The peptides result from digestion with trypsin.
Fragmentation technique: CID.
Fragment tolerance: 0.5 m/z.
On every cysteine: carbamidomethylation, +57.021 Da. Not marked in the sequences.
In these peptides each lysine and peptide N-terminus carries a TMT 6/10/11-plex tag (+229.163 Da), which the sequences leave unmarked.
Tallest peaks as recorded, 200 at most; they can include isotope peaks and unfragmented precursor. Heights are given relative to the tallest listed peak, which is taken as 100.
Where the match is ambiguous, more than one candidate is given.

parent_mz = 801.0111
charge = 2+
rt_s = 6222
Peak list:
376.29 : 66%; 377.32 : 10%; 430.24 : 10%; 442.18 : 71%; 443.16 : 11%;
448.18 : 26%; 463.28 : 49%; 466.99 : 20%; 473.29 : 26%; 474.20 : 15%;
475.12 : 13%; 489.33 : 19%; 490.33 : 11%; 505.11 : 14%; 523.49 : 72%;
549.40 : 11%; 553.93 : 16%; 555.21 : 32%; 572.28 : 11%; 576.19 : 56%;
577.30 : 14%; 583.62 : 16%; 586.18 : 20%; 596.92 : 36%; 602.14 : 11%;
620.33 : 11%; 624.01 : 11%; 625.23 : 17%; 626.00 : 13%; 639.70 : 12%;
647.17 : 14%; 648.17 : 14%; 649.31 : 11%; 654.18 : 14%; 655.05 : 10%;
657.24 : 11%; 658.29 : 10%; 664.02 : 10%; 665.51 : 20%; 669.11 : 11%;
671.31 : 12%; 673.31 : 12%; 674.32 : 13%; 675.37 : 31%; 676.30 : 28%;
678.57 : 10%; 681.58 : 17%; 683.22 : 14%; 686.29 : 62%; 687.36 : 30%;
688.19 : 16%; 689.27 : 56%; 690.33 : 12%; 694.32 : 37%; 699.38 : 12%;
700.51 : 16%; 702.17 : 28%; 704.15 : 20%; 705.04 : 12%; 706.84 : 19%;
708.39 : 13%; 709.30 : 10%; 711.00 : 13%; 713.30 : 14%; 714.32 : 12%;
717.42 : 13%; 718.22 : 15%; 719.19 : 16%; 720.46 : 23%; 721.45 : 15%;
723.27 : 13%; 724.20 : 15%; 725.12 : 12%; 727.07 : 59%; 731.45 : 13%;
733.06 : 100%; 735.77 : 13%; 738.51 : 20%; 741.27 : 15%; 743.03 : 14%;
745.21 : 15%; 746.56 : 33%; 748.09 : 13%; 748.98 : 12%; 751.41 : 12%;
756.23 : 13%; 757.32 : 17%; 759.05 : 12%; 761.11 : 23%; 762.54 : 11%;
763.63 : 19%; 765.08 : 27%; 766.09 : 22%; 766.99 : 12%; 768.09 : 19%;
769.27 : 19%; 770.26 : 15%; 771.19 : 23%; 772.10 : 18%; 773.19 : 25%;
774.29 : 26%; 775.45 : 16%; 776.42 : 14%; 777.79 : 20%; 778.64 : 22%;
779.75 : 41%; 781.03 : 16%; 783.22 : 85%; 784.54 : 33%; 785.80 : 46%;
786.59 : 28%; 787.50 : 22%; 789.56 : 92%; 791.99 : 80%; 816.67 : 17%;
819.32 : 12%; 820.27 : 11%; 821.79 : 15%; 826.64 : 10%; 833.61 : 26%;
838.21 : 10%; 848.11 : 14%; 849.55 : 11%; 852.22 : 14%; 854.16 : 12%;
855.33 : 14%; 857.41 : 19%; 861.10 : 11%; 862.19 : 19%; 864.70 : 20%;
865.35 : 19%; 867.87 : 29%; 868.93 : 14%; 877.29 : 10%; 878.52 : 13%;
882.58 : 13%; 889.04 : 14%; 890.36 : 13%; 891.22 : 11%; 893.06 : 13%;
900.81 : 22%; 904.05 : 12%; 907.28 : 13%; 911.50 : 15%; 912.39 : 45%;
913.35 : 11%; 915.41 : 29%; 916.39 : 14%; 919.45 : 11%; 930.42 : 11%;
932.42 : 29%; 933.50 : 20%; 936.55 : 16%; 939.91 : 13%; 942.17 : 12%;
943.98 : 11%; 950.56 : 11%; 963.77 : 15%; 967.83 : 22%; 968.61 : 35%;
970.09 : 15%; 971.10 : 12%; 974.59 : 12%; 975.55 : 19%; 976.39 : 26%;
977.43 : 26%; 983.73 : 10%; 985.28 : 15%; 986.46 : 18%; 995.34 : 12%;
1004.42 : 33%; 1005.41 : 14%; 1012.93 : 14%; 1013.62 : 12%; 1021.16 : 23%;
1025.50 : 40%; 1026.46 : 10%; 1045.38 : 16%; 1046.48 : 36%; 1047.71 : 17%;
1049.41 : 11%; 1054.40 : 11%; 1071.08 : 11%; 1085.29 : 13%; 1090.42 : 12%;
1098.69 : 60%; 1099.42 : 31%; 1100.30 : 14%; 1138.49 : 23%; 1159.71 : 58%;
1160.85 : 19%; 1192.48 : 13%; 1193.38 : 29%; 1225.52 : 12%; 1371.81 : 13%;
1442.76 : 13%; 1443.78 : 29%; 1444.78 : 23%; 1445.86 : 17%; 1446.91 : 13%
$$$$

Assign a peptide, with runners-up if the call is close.
PDIMIILLSK
Estimated probability: 99%

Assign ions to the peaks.
376.29 -> y1 | 377.32 -> y1 M+1 | 442.18 -> b2 | 443.16 -> b2 M+1 | 463.28 -> y2 | 555.21 -> b3 | 576.19 -> y3 | 577.30 -> y3 M+1 | 686.29 -> b4 | 687.36 -> b4 M+1 | 689.27 -> y4 | 690.33 -> y4 M+1 | 791.99 -> prec-H2O 2+ | 912.39 -> b6 | 913.35 -> b6 M+1 | 915.41 -> y6 | 916.39 -> y6 M+1 | 1025.50 -> b7 | 1026.46 -> b7 M+1 | 1046.48 -> y7 | 1138.49 -> b8 | 1159.71 -> y8 | 1160.85 -> y8 M+1 | 1225.52 -> b9

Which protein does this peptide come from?
Protein TANC2 (TANC2, Q9HCD6), residues 1237 to 1246.

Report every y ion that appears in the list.
y1, y2, y3, y4, y6, y7 and y8.

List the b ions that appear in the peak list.
b2, b3, b4, b6, b7, b8 and b9.

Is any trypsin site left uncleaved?
Zero missed sites.